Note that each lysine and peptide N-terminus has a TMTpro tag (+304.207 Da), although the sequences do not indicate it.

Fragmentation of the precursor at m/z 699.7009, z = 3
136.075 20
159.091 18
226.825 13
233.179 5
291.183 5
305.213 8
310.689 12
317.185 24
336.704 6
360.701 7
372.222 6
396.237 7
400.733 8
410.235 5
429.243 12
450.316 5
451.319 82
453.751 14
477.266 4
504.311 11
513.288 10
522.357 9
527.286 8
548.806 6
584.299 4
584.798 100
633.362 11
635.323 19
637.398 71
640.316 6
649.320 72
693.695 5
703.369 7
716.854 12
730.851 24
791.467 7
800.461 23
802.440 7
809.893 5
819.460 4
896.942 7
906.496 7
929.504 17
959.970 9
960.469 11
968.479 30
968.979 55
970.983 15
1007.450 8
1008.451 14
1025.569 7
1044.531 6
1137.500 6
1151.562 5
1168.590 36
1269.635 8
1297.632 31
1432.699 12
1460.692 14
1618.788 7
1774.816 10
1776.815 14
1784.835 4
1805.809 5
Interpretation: RGDSVSFDEYWK
Probability correct: 0.99
Also possible: none
Elemental formula: C83[13C]14H143N19[15N]4O28; Bonds covered: 9 of 11; Observed mass: 2096.081 Da; Residues whose order the peaks leave open: R1-D3
Labelled peaks: {"Imm-Y": 136.08, "Imm-W": 159.09, "intact tag": 305.21, "y2-NH3++": 310.69, "b3++": 317.19, "b4++": 360.70, "y3++": 400.73, "b5++": 410.24, "y1": 451.32, "b6++": 453.75, "b7++": 527.29, "b8++": 584.80, "b3": 633.36, "y2": 637.40, "b9-H2O++": 640.32, "b9++": 649.32, "p-H2O+++": 693.70, "b4-NH3": 703.37, "b10++": 730.85, "a5": 791.47, "y3": 800.46, "b5-NH3": 802.44, "y11-H2O++": 809.89, "b5": 819.46, "b6": 906.50, "y4": 929.50, "y5": 1044.53, "b8-NH3": 1151.56, "b8": 1168.59, "a9": 1269.64, "b9": 1297.63, "a10": 1432.70, "b10": 1460.69}

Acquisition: Digestion enzyme: trypsin. Instrument | Orbitrap Fusion Lumos.